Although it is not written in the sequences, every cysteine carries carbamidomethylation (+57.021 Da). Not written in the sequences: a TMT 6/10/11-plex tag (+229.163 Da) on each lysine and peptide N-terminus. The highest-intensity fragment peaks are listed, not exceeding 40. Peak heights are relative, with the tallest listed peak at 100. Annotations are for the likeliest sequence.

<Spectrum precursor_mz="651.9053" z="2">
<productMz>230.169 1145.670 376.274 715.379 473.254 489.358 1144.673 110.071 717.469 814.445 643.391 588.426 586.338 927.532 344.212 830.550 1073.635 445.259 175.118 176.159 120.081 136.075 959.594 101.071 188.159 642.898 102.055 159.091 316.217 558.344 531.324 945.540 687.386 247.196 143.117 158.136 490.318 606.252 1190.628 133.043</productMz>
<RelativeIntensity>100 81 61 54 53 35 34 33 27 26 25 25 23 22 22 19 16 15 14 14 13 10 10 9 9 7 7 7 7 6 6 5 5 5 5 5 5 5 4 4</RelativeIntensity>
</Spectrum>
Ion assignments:
ion	m/z
y1 +K	376.274
y2 +L	489.358
y3 +V	588.426
y4 +E	717.469
y5 +I	830.550
y6 +E	959.594
b1 +N	344.212
b2 +E	473.254
b3 +I	586.338
b4 +E	715.379
b5 +V	814.445
b6 +L	927.532
a1	316.217
a2	445.259
a3	558.344
a4	687.386
prec-18^2	642.898
prec-17^2	643.391
immonium E	102.055
whole tag	230.169
Best match: NEIEVLK, probability 0.99
Chemical formula: C53[13C]8H105N11[15N]2O17; Calculated monoisotopic mass: 1301.7960 Da; Precursor error: -0.0 ppm; Explained intensity: 66%; Precursor neutral mass: 1301.796 Da; Order not shown by the fragments: none

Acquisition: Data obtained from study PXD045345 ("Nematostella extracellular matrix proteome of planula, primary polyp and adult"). The sample under study is from Nematostella vectensis. Sample conditions: material: decellularized mesoglea (extracellular matrix). The protease used was trypsin. The experiment used Q Exactive as its mass spectrometer.